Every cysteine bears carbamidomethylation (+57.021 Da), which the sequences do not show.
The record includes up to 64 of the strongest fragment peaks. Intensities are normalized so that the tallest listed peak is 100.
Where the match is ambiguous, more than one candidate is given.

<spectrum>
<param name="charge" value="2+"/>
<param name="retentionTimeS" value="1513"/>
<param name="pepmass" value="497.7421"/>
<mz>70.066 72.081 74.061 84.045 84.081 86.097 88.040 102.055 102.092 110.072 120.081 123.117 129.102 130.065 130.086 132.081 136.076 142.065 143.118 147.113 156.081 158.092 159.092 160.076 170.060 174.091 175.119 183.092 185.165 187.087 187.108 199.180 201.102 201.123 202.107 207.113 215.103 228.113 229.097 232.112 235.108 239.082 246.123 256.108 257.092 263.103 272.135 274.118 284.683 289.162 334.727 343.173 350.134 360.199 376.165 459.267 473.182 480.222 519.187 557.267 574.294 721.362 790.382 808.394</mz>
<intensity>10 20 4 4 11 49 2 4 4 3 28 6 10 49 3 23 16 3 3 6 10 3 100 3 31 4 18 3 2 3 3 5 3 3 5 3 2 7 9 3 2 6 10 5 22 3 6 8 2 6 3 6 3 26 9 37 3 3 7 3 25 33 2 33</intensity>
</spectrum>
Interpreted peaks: y(1) at 175.119 | y(2) at 289.162 | y(3) at 360.199 | y(4) at 459.267 | y(5) at 574.294 | y(6) at 721.362 | y(7) at 808.394 | b(2) at 274.118 | y(1)-NH3 at 158.092 | y(2)-NH3 at 272.135 | y(3)-NH3 at 343.173 | y(5)-NH3 at 557.267 | y(7)-H2O at 790.382 | b(2)-H2O at 256.108 | a(2) at 246.123 | int. DV-CO at 187.108 | int. SF-CO at 207.113 | int. DV at 215.103 | int. SF at 235.108 | int. FD at 263.103 | int. SFD at 350.134 | imm V at 72.081 | imm D at 88.040 | imm F at 120.081 | imm W at 159.092
Candidates:
1) WSFDVANR, confident, 99%
Mods: none | Elemental formula: C45H63N13O13 | Explained intensity: 52% | Bonds covered: 7 of 7 | Protein match: Rubrerythrin family protein (HA285_05750, A0A7J4MXK1) | Taxon: Methanothermobacter thermautotrophicus | Precursor neutral mass: 993.470 Da | Order taken from the database: none

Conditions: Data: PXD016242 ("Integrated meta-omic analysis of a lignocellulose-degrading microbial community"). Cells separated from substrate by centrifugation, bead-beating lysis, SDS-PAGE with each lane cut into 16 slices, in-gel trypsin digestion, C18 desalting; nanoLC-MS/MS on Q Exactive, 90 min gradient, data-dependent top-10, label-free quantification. Digested with trypsin. Tandem mass spectra were obtained on Q Exactive by means of HCD fragmentation.